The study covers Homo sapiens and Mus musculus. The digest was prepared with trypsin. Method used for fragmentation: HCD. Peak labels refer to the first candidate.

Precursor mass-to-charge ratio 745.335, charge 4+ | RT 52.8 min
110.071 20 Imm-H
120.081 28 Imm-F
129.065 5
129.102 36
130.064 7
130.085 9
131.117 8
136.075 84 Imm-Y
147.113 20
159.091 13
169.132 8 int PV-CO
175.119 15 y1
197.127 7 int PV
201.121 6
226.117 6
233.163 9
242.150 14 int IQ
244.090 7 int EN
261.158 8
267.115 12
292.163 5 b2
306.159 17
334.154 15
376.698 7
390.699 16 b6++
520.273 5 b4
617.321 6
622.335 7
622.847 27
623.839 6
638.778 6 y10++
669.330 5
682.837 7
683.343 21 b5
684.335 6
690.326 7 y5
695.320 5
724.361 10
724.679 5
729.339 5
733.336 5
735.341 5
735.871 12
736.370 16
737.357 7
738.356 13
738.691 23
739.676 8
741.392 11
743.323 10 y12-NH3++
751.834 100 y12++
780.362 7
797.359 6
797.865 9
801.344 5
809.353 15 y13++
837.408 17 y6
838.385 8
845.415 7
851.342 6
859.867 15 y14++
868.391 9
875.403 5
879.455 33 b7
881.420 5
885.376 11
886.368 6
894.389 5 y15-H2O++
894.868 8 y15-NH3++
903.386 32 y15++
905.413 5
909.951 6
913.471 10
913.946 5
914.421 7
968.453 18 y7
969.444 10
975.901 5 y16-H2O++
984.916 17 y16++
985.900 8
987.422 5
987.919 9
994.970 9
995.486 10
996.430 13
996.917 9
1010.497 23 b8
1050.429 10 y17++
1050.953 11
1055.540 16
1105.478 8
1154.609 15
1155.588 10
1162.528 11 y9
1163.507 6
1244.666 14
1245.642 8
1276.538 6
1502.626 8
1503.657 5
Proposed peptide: YKVEYPVMYSTDPENGHMFNC[Carbamidomethyl]IQR
Probability: 99%
Modified residues: carbamidomethylation on C21
Chemical formula: C131H192N34O40S3
Monoisotopic mass: 2977.3197 Da
Intensity explained: 46%
Bonds covered: 16 of 23
From protein: Glutathione S-transferase 3, mitochondrial (Mgst3, Q9CPU4)
Protein positions: 36-59
Protein's organism: Mus musculus
Precursor neutral mass: 2977.311 Da